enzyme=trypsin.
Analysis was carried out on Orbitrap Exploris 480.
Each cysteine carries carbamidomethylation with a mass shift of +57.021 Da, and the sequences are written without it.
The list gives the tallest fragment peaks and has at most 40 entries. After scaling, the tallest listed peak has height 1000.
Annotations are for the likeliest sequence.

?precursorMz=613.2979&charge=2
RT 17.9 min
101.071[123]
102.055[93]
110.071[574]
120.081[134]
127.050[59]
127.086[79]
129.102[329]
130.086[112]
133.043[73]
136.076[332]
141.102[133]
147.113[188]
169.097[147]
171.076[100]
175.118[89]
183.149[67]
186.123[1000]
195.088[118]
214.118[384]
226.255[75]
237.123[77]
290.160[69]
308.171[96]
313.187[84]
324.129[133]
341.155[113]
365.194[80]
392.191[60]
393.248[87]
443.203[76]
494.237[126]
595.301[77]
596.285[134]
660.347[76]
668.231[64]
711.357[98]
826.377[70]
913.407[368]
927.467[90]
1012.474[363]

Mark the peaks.
120.081,imm F
129.102,y1-H2O
130.086,y1-NH3
133.043,imm C(cam)
147.113,y1
186.123,a2
214.118,b2
313.187,b3
393.248,y3
826.377,y7
913.407,y8
1012.474,y9

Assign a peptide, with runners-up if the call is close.
NVVSDCSAFVK, probability 99%